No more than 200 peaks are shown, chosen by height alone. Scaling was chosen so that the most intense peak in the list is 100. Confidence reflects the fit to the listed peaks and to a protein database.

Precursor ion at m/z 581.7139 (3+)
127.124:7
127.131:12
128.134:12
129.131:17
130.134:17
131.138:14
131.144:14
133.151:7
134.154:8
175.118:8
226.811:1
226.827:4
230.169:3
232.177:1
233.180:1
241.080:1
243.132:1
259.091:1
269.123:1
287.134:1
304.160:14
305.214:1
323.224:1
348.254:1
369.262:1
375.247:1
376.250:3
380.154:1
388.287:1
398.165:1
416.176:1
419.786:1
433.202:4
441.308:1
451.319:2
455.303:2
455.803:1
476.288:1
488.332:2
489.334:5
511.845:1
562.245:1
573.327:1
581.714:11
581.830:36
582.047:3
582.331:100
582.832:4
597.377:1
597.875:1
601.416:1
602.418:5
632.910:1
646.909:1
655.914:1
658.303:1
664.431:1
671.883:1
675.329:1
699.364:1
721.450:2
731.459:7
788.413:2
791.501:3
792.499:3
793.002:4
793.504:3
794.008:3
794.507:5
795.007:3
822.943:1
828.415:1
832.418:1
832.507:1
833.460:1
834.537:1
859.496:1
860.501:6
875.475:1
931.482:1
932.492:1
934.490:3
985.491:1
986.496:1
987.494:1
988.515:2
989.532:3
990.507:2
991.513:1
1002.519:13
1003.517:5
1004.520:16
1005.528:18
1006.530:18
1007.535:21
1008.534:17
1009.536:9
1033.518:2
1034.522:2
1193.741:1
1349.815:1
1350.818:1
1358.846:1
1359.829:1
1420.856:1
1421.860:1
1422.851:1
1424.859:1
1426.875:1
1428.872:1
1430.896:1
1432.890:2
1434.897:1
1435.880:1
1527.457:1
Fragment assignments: tag reporter (129.131) | tag reporter (130.134) | tag reporter (131.144) | tag reporter (131.138) | tag reporter (127.131) | tag reporter (128.134) | precursor+++ (581.714) | tag reporter (134.154) | tag reporter (133.151) | tag reporter (127.124) | precursor+++ iso1 (582.047) | y4 (721.450) | y1 (451.319) | b3++ (455.303) | b6++ (597.377) | intact tag (305.214) | b4++ (511.845) | b7++ (646.909) | y5 (834.537) | b2++ (419.786) | b6++ iso1 (597.875) | b1++ (369.262) | b3++ iso1 (455.803) | b6 (1193.741) | y3 (664.431)
Proposed peptide: [TMTpro]-K[TMTpro]TALGNVK[TMTpro] (90%)
Calculated mass: 1742.1236 Da
Error: -2.1 ppm
Intensity explained: 26%
Bonds covered: 7 of 7
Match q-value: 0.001
Source protein: tRNA (guanine-N(1)-)-methyltransferase C-terminal domain-containing protein (Bd2118, Q6ML98)
Protein positions: 85-92
Taxon: Bdellovibrio bacteriovorus
Precursor neutral mass: 1742.120 Da
Residues the ladder does not order: none
Looks chimeric with: [TMTpro]-ALLEEER [z=2] - y1 (175.118) | y2 (304.160) | y3 (433.202) | b2 (489.334) | y4 (562.245) | b3 (602.418) | y5 (675.329) | b4 (731.459) | y6 (788.413) | b5 (860.501)

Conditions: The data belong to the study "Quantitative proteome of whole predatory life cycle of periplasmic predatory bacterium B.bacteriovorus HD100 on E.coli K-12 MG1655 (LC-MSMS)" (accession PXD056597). The sample is from Bdellovibrio bacteriovorus HD100. Recorded for this sample: strain: HD100 and K-12 MG1655; material: cell pellet; genotype: wild type; medium: Ca/HEPES buffer. Cleaved with trypsin. Mass spectrometer: Orbitrap Fusion Lumos.